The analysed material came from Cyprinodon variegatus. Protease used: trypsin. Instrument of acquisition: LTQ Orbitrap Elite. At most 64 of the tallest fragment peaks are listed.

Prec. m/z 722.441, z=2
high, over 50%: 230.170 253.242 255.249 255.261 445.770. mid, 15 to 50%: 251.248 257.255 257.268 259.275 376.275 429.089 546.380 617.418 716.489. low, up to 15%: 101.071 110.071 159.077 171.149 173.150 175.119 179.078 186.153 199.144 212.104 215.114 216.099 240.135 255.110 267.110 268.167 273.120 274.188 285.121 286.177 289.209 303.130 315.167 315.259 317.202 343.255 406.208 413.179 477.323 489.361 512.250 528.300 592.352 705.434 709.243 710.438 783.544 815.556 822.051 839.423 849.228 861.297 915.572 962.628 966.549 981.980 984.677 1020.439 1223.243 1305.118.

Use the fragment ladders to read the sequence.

Precursor neutral mass is 1442.867 Da (m/z 722.441, charge state 2+).

Here is the y series, read from the C-terminus and starting from water plus a proton (19.018):
y1 376.275: +357.257 = K(+229.16)
y2 489.361: +113.086 = L/I
y3 546.380: +57.019 = G
y4 617.418: +71.038 = A
y5 716.489: +99.071 = V
y6 815.556: +99.067 = V
Beyond the last y ion, up to the whole peptide (MH+): 628.32 = a stretch that the mass alone does not identify

Beginning at a proton (1.007), read the b ions from the N-terminus:
b2 199.144: +198.137 = a mass that would fit V + V
b3 286.177: +87.033 = S

Joining the ladders at b 286.177 and y 815.556: 343.15 = a stretch that the mass alone does not identify

That gives <gap 198.137>S<gap 343.15>VVAGLK(+229.16); these steps do not settle the rest. Read L as L or I.

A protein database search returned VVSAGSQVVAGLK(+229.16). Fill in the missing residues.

198.137 = VV (calculated 198.137)
343.15 = AGSQ (calculated 343.149)
Its calculated mass is 1442.866 Da, and the precursor gives 1442.867.

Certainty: 0.99
Fragment matches:
  230.17 intact tag
  617.42 y4
  716.49 y5
  376.28 y1
  546.38 y3
  199.14 b2
  171.15 a2
  815.56 y6
  489.36 y2
  268.17 b3-H2O
  101.07 imm(Q)
  286.18 b3